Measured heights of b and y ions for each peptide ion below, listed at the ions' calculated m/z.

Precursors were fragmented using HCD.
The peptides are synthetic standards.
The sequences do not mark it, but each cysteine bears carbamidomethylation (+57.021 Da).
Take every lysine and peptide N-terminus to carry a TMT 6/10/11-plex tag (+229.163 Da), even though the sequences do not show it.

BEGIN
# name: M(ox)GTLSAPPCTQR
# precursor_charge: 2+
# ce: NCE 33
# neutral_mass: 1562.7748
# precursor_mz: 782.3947
[175.119]=37(y1+) [303.178]=8(y2+)
[377.206]=23(b1+) [404.225]=7(y3+)
[434.227]=5(b2+) [535.275]=14(b3+)
[648.359]=13(b4+) [661.309]=8(y5+)
[735.391]=28(b5+) [758.361]=100(y6+)
[806.428]=51(b6+) [829.398]=28(y7+)
[903.481]=3(b7+) [916.431]=37(y8+)
[1029.515]=26(y9+) [1130.562]=7(y10+)
[1187.584]=33(y11+) [1389.670]=3(b11+)
END

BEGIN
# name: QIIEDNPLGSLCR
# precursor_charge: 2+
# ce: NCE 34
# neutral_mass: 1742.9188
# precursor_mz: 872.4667
[175.119]=18(y1+) [335.150]=6(y2+)
[358.229]=73(b1+) [448.234]=2(y3+)
[471.313]=48(b2+) [535.266]=2(y4+)
[584.397]=29(b3+) [592.287]=9(y5+)
[705.371]=1(y6+) [713.440]=18(b4+)
[802.424]=26(y7+) [828.466]=67(b5+)
[916.467]=100(y8+) [942.509]=44(b6+)
[1031.494]=21(y9+) [1039.562]=5(b7+)
[1152.646]=8(b8+) [1160.536]=27(y10+)
[1209.668]=6(b9+) [1273.620]=38(y11+)
[1296.700]=5(b10+) [1386.705]=31(y12+)
[1569.814]=8(b12+)
END

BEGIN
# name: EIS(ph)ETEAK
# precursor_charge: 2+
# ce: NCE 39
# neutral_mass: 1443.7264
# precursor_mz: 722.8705
[359.213]=100(b1+) [376.276]=74(y1+)
[447.313]=44(y2+) [472.297]=28(b2+)
[576.355]=15(y3+) [677.403]=22(y4+)
[806.446]=10(y5+)
END

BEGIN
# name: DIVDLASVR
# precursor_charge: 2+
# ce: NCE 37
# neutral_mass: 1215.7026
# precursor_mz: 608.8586
[175.119]=100(y1+) [345.197]=46(b1+)
[361.219]=3(y3+) [432.257]=5(y4+)
[458.281]=19(b2+) [545.341]=85(y5+)
[557.350]=22(b3+) [660.367]=27(y6+)
[672.377]=65(b4+) [759.436]=9(y7+)
[785.461]=18(b5+) [856.498]=12(b6+)
[872.520]=31(y8+) [943.530]=11(b7+)
END

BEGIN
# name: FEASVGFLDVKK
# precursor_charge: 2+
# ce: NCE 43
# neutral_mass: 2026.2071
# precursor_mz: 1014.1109
[376.276]=61(y1+) [377.239]=64(b1+)
[506.281]=100(b2+) [577.318]=55(b3+)
[604.394]=2(y6++) [632.905]=3(y7++)
[664.350]=72(b4+) [733.534]=33(y2+)
[763.419]=19(b5+) [820.440]=27(b6+)
[832.602]=44(y3+) [947.629]=14(y4+)
[967.509]=11(b7+) [1060.713]=6(y5+)
[1080.593]=5(b8+) [1195.620]=19(b9+)
[1207.781]=4(y6+) [1264.803]=11(y7+)
[1294.688]=3(b10+) [1363.871]=3(y8+)
[1521.940]=3(y10+)
END

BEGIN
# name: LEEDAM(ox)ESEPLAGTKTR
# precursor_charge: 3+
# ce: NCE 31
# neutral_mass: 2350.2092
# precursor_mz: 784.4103
[175.119]=5(y1+) [343.254]=11(b1+)
[472.297]=11(b2+) [536.837]=100(y8++)
[601.359]=11(y9++) [644.875]=21(y10++)
[716.366]=26(b4+) [787.404]=11(b5+)
[791.494]=5(y5+) [818.432]=16(y13++)
[862.531]=5(y6+) [1072.668]=16(y8+)
[1279.556]=11(b9+)
END

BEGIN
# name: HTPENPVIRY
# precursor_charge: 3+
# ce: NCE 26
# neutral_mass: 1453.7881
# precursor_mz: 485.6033
[234.642]=8(b2++) [283.168]=2(b3++)
[324.197]=38(y5++) [338.182]=4(y2+)
[347.690]=25(b4++) [367.229]=18(b1+)
[381.219]=5(y6++) [404.711]=43(b5++)
[451.266]=22(y3+) [453.238]=6(b6++)
[468.277]=55(b2+) [494.267]=20(y8++)
[502.772]=2(b7++) [544.790]=3(y9++)
[550.335]=16(y4+) [647.388]=100(y5+)
[694.372]=18(b4+) [761.430]=33(y6+)
[808.415]=24(b5+) [890.473]=8(y7+)
[987.526]=4(y8+)
END

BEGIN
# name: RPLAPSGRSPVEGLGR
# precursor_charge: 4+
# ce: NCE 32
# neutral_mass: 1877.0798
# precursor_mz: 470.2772
[175.119]=15(y1+) [193.639]=11(b1++)
[232.140]=6(y2+) [298.708]=4(b3++)
[334.226]=14(b4++) [345.224]=3(y3+)
[355.556]=38(b8+++) [364.208]=9(y7++)
[382.753]=1(b5++) [384.566]=18(b9+++)
[386.271]=5(b1+) [402.246]=36(y4+)
[404.555]=24(y12+++) [407.725]=2(y8++)
[426.269]=5(b6++) [428.234]=1(y13+++)
[449.940]=4(b11+++) [454.779]=8(b7++)
[492.954]=22(b12+++) [498.279]=2(y15+++)
[511.961]=23(b13+++) [514.286]=8(y10++)
[531.289]=42(y5+) [532.830]=2(b8++)
[549.656]=20(b14+++) [557.802]=22(y11++)
[568.663]=31(b15+++) [606.328]=100(y12++)
[630.357]=9(y6+) [641.847]=23(y13++)
[667.445]=2(b4+) [698.389]=3(y14++)
[727.410]=23(y7+) [738.928]=2(b12++)
[746.915]=13(y15++) [767.439]=9(b13++)
[814.442]=9(y8+)
END

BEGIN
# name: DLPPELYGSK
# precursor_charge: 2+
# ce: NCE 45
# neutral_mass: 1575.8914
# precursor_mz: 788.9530
[345.197]=100(b1+) [376.276]=20(y1+)
[458.281]=17(b2+) [463.308]=5(y2+)
[520.329]=15(y3+) [555.334]=4(b3+)
[560.316]=1(y8++) [683.393]=12(y4+)
[781.429]=3(b5+) [796.477]=5(y5+)
[925.519]=2(y6+) [1022.572]=4(y7+)
[1119.625]=3(y8+)
END

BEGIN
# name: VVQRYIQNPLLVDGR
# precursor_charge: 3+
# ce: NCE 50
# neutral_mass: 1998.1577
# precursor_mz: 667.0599
[175.119]=23(y1+) [232.140]=100(y2+)
[280.164]=2(y5++) [329.239]=35(b1+)
[347.167]=6(y3+) [356.737]=14(b4++)
[428.307]=29(b2+) [438.269]=6(b5++)
[446.236]=4(y4+) [494.811]=6(b6++)
[556.366]=14(b3+) [558.840]=14(b7++)
[615.861]=20(b8++) [664.388]=5(b9++)
[672.404]=3(y6+) [712.467]=2(b4+)
[769.457]=8(y7+) [875.530]=2(b5+)
[883.500]=2(y8+) [988.614]=2(b6+)
[1011.558]=2(y9+) [1116.673]=2(b7+)
[1124.642]=2(y10+) [1230.716]=4(b8+)
[1287.706]=1(y11+)
END

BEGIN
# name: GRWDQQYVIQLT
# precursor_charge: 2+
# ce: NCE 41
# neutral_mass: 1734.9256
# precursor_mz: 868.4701
[120.066]=8(y1+) [233.150]=3(y2+)
[287.192]=3(b1+) [443.293]=8(b2+)
[500.762]=86(b6++) [582.293]=100(b7++)
[629.372]=5(b3+) [631.828]=43(b8++)
[688.370]=8(b9++) [744.399]=54(b4+)
[752.399]=5(b10++) [872.458]=17(b5+)
[1000.516]=33(b6+) [1163.579]=34(b7+)
[1262.648]=21(b8+) [1375.732]=6(b9+)
END

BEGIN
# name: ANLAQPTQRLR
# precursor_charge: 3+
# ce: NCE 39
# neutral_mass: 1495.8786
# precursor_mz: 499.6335
[175.119]=42(y1+) [222.656]=1(y3++)
[286.685]=3(y4++) [288.203]=9(y2+)
[301.207]=10(b1+) [385.735]=30(y6++)
[415.250]=70(b2+) [444.304]=3(y3+)
[449.764]=4(y7++) [485.283]=14(y8++)
[528.334]=100(b3+) [541.825]=4(y9++)
[572.363]=7(y4+) [598.847]=10(y10++)
[599.371]=83(b4+) [605.349]=21(b9++)
[661.891]=10(b10++) [673.410]=5(y5+)
[727.430]=21(b5+) [770.463]=29(y6+)
[898.522]=4(y7+) [969.559]=2(y8+)
[1053.589]=1(b8+)
END